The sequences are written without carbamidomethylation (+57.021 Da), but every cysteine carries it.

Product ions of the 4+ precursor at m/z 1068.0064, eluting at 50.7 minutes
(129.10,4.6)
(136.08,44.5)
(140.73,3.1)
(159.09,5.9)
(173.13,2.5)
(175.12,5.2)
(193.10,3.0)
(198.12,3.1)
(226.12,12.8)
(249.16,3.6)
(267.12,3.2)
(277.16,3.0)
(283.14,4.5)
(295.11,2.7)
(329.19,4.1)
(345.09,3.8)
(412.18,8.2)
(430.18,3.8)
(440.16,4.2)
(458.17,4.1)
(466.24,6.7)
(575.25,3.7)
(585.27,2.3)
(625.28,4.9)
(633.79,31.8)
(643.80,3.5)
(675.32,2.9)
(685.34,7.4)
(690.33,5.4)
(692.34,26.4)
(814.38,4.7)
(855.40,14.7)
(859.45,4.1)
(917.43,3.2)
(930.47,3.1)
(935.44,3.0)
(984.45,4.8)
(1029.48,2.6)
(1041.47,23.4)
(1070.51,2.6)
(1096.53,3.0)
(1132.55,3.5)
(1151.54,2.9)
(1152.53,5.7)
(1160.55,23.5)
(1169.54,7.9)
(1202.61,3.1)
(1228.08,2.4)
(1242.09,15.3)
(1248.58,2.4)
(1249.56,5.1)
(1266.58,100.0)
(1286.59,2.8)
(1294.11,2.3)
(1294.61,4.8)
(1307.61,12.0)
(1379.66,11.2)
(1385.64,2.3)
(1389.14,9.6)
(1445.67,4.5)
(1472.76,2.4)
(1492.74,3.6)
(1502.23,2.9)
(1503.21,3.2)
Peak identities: 175.12 y1 +R | 466.24 y3 +YQ | 692.34 y5 +PE | 855.40 y6 +Y | 984.45 y7 +E | 1041.47 y8 +G | 1169.54 y9 +Q | 585.27 y9^2 | 1266.58 y10 +P | 633.79 y10^2 | 1379.66 y11 +L | 690.33 y11^2 | 1492.74 y12 +I | 345.09 b3 +CN(-17.03)S | 458.17 b4 +I | 685.34 b6 +KV | 814.38 b7 +E | 1029.48 b10 +GGT | 1286.59 b12 +WA | 643.80 b12^2 | 917.43 b16^2 | 1096.53 b19^2 +PNF | 1160.55 b21^2 +AG | 1242.09 b22^2 +Y | 1307.61 b23^2 +M | 1389.14 b24^2 +Y | 1445.67 b25^2 +I | 1502.23 b26^2 +L | 675.32 y5-NH3 | 1249.56 y10-NH3 | 625.28 y10-NH3^2 | 440.16 b4-H2O | 1151.54 b21-H2O^2 | 430.18 a4 | 198.12 internal PQ-CO | 226.12 internal PQ | 249.16 internal YI-CO | 267.12 internal YM-CO | 277.16 internal YI | 283.14 internal PQG | 295.11 internal YM | 412.18 internal PQGE | 575.25 internal PQGEY | 136.08 imm Y | 159.09 imm W
Proposed sequence: CN(-17.03)SIKVEGGTWAVYERPNFAGYMYILPQGEYPEYQR
Estimated confidence: more likely than not
Neutral mass: 4267.996 Da

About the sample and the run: The sample material stems from Homo sapiens. Recorded for this sample: material: lens fiber cells; extract: urea-insoluble fraction; lens region: inner nucleus. Peptides were generated by digestion with trypsin. Instrument: Q Exactive, HCD.